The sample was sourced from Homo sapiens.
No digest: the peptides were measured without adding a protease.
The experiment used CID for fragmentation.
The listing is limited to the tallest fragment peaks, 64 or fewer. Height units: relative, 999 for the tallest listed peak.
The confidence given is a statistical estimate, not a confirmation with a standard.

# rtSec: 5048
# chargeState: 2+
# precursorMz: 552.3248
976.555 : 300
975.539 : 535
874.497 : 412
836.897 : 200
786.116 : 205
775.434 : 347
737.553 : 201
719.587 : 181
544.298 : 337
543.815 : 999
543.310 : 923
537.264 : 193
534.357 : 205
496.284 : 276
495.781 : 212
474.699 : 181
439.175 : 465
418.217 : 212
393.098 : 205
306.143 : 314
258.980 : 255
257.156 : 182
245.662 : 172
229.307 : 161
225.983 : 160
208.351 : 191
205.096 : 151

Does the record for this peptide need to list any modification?
No, none to report.

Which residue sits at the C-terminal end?
The residue is tryptophan (W).

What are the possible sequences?
KTVVKELTW (near certain)

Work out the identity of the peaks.
205.10 → y1+
306.14 → y2+
775.43 → y6+
874.50 → y7+
975.54 → y8+
543.82 → precursor-NH3++

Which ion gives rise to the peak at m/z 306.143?
That peak, m/z 306.143, is y2+: the last 2 residues (TW), charge 1+.

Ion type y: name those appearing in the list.
y1, y2, y6, y7 and y8.

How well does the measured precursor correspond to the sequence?
Expected m/z 552.3266; deviation -3.3 ppm.

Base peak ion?
That peak, m/z 543.815, is precursor-NH3++: the whole peptide after loss of ammonia.